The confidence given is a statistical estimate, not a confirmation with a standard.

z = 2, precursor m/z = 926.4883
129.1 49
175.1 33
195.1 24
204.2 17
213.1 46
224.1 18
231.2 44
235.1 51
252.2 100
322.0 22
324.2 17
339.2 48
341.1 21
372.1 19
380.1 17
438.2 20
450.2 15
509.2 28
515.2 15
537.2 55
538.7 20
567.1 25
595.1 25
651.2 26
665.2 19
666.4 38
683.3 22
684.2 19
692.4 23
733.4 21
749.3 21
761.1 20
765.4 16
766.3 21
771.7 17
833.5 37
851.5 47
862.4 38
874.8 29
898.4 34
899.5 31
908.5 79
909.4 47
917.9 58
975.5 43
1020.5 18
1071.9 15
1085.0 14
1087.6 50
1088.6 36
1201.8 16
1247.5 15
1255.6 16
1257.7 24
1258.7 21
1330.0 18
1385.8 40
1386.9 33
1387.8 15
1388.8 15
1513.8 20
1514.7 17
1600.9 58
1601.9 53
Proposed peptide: NHSQGAGIIVSNGESILR
Assignment confidence: 90%
Other candidates: -
PTMs: none
Precursor error: +1.2 ppm
Explained intensity: 37%
Bonds covered: 7 of 17
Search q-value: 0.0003
Neutral mass: 1850.962 Da
Residues whose order the peaks leave open: N1-H2, G7-I8, I9-L17
Explained peaks: 175.1 = y1 | 224.1 = a2 | 235.1 = b2-NH3 | 252.2 = b2 | 339.2 = b3 | 450.2 = b4-NH3 | 665.2 = y13²⁺ | 765.4 = b8 | 917.9 = p-H2O²⁺ | 1087.6 = y10 | 1088.6 = y10 isotope | 1257.7 = y12 | 1258.7 = y12 isotope | 1385.8 = y14 | 1386.9 = y14 isotope | 1513.8 = y15 | 1514.7 = y15 isotope | 1600.9 = y16 | 1601.9 = y16 isotope

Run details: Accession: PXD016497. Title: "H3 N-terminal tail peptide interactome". Organism: Xenopus laevis. Sample details: material: egg extract; extract: biotinylated H3.3 N-terminal tail peptide pull-down, streptavidin beads. Enzymatic digestion was performed using trypsin. Measured on Orbitrap Fusion (HCD). Fragment tolerance: 0.5 m/z.